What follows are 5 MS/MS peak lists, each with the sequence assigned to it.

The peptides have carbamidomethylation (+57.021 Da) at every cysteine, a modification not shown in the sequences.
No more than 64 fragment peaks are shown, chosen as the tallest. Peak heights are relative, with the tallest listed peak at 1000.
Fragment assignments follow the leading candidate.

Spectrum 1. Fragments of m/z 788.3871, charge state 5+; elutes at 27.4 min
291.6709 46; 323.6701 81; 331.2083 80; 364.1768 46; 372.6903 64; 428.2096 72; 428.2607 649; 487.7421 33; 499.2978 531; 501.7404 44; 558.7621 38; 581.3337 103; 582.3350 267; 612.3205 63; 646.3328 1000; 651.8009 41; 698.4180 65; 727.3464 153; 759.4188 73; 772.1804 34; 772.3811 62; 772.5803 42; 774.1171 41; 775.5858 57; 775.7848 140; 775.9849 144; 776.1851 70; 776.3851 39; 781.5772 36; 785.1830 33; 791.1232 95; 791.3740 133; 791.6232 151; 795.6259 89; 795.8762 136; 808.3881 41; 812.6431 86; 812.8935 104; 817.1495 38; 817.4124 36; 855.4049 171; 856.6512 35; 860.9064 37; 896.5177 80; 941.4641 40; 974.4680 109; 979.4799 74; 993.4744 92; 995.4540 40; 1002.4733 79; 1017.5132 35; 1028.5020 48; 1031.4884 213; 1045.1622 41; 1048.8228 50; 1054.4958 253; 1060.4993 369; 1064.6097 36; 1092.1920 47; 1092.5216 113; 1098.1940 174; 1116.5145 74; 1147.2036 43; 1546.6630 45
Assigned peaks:
331.2083	y3
428.2607	y4
499.2978	y5
646.3328	y6
323.6701	y6++
759.4188	y7
1017.5132	y10
941.4641	y24+++
979.4799	y25+++
1028.5020	y26+++
612.3205	b7
727.3464	b8
364.1768	b8++
855.4049	b9
428.2096	b9++
1002.4733	b10
501.7404	b10++
1116.5145	b11
558.7621	b11++
651.8009	b12++
1546.6630	b14
995.4540	b18++
974.4680	b25+++
993.4744	b26+++
1031.4884	b27+++
1060.4993	b28+++
1098.1940	b29+++
1147.2036	b30+++
582.3350	y6-CH4SO
291.6709	y6-CH4SO++
775.5858	precursor-CH4SO^5
775.7848	precursor-CH4SO^5 13C
775.9849	precursor-CH4SO^5 13C2
776.1851	precursor-CH4SO^5 13C3
Peptide matches:
* GGVRGGQDQFNWEDVKTDKQRENYLGNSLM(ox)APVGR (90%)
Species: Homo sapiens; Observed mass: 3936.899 Da

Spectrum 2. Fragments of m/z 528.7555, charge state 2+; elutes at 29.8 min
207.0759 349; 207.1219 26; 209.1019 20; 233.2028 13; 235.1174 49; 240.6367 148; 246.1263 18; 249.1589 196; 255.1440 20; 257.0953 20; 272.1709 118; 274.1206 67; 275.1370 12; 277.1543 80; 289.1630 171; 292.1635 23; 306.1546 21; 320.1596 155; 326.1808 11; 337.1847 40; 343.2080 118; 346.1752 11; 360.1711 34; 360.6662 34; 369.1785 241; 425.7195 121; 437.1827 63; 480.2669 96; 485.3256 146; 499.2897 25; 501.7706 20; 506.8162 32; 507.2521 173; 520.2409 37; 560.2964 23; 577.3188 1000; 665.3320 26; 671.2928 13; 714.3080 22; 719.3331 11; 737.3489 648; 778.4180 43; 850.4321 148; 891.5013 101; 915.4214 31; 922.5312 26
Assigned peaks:
272.1709	y2
343.2080	y3
480.2669	y4
240.6367	y4++
577.3188	y5
289.1630	y5++
737.3489	y6
369.1785	y6++
850.4321	y7
425.7195	y7++
207.0759	b1
320.1596	b2
255.1440	y2-NH3
326.1808	y3-NH3
560.2964	y5-NH3
360.6662	y6-NH3++
292.1635	a2
520.2409	precursor-NH3++
207.1219	internal-PH-CO
209.1019	internal-HA
235.1174	internal-PH
246.1263	internal-IC-CO
274.1206	internal-IC
306.1546	internal-PHA
Peptide matches:
* (carb)-YICPHAPR (99%)
Species: Homo sapiens; Observed mass: 1055.496 Da

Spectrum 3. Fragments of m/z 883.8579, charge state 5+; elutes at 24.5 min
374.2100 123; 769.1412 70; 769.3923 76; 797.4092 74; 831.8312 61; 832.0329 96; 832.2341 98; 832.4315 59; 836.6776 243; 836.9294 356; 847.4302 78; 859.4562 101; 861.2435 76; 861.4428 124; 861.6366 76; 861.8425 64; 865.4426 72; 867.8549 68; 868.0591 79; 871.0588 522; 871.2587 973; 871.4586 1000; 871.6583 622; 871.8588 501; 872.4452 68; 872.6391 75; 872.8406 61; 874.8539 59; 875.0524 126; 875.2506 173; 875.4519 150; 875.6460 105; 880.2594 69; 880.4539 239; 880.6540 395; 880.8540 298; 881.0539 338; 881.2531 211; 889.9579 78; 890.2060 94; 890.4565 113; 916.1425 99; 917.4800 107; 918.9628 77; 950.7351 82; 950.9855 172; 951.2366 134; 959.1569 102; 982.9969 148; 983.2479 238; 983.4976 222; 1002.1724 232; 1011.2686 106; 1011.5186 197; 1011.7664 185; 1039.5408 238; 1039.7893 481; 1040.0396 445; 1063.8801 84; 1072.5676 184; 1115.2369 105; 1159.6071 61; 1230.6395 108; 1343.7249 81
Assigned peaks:
917.4800	y7
1159.6071	y9
1230.6395	y10
1343.7249	y11
916.1425	y24+++
959.1569	y25+++
1002.1724	y26+++
1063.8801	y28+++
1115.2369	y30+++
831.8312	y37^5
861.2435	y38^5
374.2100	b3
859.4562	b7
1072.5676	b9
769.3923	b21+++
1011.5186	y17-NH3++
871.0588	precursor-CH4SO^5
880.2594	precursor-H2O^5
880.4539	precursor-NH3^5
832.0329	y37^5 13C
832.2341	y37^5 13C2
832.4315	y37^5 13C3
861.4428	y38^5 13C
861.6366	y38^5 13C2
861.8425	y38^5 13C3
871.2587	precursor-CH4SO^5 13C
871.4586	precursor-CH4SO^5 13C2
871.6583	precursor-CH4SO^5 13C3
880.6540	precursor-NH3^5 13C
880.8540	precursor-NH3^5 13C2
881.0539	precursor-NH3^5 13C3
Peptide matches:
* LM(ox)LLEKDVNPGGKEETPGQRPAVTETHQLAELNEKKNER (90%)
Species: Homo sapiens; Observed mass: 4414.253 Da

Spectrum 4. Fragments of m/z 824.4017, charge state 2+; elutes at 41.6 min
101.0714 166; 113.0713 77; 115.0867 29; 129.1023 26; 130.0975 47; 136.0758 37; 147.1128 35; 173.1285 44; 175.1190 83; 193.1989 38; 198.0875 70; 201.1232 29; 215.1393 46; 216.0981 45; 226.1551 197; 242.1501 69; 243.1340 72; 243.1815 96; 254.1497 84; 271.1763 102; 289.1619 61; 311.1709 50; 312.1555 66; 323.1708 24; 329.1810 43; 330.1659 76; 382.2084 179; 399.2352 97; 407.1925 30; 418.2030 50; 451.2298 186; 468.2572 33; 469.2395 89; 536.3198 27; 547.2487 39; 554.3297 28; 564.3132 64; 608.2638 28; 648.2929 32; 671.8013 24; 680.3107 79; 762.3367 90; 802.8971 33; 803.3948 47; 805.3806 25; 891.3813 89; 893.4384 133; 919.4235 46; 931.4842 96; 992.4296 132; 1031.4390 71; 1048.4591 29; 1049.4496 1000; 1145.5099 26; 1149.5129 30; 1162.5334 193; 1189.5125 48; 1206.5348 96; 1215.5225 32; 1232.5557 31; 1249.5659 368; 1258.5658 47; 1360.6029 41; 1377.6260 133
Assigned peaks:
175.1190	y1
289.1619	y2
418.2030	y3
547.2487	y4
648.2929	y5
762.3367	y6
891.3813	y7
992.4296	y8
1049.4496	y9
1162.5334	y10
1249.5659	y11
1377.6260	y12
271.1763	b2
399.2352	b3
1031.4390	y9-H2O
1145.5099	y10-NH3
1360.6029	y12-NH3
254.1497	b2-NH3
382.2084	b3-NH3
468.2572	b4-H2O
469.2395	b4-NH3
130.0975	a1
243.1815	a2
173.1285	internal-SI-CO
198.0875	internal-QS-H2O
201.1232	internal-SI
216.0981	internal-QS
242.1501	internal-LQ
311.1709	internal-LQS-H2O
329.1810	internal-LQS
101.0714	imm(Q)
Peptide matches:
* R(cit)LQSIGTENTEENR (99%)
Species: Homo sapiens; Observed mass: 1646.789 Da

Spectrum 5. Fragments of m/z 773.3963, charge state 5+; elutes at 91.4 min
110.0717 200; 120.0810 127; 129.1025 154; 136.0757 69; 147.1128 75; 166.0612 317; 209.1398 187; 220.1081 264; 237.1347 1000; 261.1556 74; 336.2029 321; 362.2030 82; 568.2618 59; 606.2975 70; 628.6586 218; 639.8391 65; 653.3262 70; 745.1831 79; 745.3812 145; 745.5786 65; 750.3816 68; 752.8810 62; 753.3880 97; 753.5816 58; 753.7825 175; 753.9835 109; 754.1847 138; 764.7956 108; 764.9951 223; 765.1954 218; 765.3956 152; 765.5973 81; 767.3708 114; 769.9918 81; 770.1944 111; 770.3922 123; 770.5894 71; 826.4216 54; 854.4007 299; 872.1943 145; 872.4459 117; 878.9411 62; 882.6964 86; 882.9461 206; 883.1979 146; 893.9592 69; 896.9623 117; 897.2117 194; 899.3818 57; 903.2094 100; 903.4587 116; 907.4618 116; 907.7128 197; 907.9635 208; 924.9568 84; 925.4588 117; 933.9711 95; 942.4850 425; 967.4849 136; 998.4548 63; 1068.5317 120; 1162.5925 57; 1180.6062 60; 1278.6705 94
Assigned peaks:
147.1128	y1
261.1556	y2
362.2030	y3
653.3262	y5
767.3708	y6
854.4007	y7
967.4849	y8
1068.5317	y9
1278.6705	y11
639.8391	y11++
893.9592	y15++
942.4850	y16++
628.6586	y16+++
1180.6062	y20++
753.5816	y32^5
237.1347	b2
336.2029	b3
899.3818	b8
998.4548	b9
568.2618	b10++
129.1025	y1-H2O
924.9568	b16-H2O++
209.1398	a2
769.9918	precursor-NH3^5
606.2975	internal-PHENK
110.0717	imm(H)
120.0810	imm(F)
136.0757	imm(Y)
753.7825	y32^5 13C
753.9835	y32^5 13C2
754.1847	y32^5 13C3
770.1944	precursor-NH3^5 13C
770.3922	precursor-NH3^5 13C2
770.5894	precursor-NH3^5 13C3
925.4588	b16-H2O++ 13C
Peptide matches:
* VHVGDEDFVHLRVFQ(deam)SLPHENKPLTLSNYQTNK (95%)
Species: Homo sapiens; Observed mass: 3861.945 Da

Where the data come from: The sample derives from Homo sapiens. Protein cleavage by trypsin. Frag. method: HCD.